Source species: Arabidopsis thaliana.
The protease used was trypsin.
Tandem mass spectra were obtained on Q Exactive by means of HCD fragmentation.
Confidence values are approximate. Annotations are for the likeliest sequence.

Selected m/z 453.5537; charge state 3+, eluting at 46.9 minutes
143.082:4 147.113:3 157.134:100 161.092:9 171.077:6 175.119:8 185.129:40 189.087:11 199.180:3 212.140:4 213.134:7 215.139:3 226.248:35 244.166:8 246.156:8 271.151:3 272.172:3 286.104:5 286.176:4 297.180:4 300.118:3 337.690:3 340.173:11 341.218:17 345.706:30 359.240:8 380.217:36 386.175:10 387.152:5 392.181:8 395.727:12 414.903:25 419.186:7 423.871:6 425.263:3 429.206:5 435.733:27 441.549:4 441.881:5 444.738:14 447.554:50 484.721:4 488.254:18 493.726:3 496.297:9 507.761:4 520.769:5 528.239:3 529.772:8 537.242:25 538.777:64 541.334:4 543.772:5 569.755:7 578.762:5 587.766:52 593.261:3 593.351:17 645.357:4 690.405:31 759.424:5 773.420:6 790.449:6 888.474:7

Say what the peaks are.
mz,ion
175.119,y1 +R
246.156,y2 +A
359.240,y3 +L
496.297,y4 +H
593.351,y5 +P
297.180,y5^2+
690.405,y6 +P
345.706,y6^2+
429.206,y7^2+ +S(+79.97)
493.726,y8^2+ +E
537.242,y9^2+ +S
587.766,y10^2+ +T
392.181,y10^3+
185.129,b2 +AL
286.176,b3 +T
759.424,y7-H3PO4
380.217,y7-H3PO4^2+
888.474,y8-H3PO4
444.738,y8-H3PO4^2+
484.721,y8-H2O^2+
488.254,y9-H3PO4^2+
528.239,y9-H2O^2+
538.777,y10-H3PO4^2+
578.762,y10-H2O^2+
157.134,a2
447.554,prec-H2O^3+
161.092,int(TS-CO)
171.077,int(TS-H2O)
189.087,int(TS)
215.139,int(LT)

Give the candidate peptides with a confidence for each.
{"ALTSES(+79.97)PPHLAR": 0.99}